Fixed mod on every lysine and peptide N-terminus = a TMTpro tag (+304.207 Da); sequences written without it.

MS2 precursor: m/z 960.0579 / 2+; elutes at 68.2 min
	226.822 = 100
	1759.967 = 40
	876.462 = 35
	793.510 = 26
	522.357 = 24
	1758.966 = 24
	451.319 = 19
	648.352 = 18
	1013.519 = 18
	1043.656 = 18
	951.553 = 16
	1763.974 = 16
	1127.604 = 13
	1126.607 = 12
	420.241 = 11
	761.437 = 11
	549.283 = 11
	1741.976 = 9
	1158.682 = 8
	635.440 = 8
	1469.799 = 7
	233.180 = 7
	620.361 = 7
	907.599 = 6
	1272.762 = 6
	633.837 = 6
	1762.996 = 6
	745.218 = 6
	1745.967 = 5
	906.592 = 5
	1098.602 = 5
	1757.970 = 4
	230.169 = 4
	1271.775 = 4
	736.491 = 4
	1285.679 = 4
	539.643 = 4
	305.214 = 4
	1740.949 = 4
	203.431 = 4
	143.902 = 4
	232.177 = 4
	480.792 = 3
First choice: DEVIDHLGTIAK
Reliability: 0.99
Modified residues: only the fixed ones; Elemental formula: C73[13C]14H145N17[15N]4O26; Matched intensity: 51%; Precursor neutral mass: 1918.101 Da; Order taken from the database: none
Interpreted peaks: 451.32: y1, 522.36: y2, 635.44: y3, 736.49: y4, 793.51: y5, 906.59: y6, 1043.66: y7, 1158.68: y8, 1271.78: y9, 420.24: b1, 549.28: b2, 648.35: b3, 761.44: b4, 876.46: b5, 1013.52: b6, 1126.61: b7, 633.84: b9-18^2, 620.36: a3, 951.55: p-17^2, 305.21: cleaved tag, 1127.60: b7 M+1

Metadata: Proteins were proteolysed with trypsin. The peptides were measured on Orbitrap Fusion Lumos.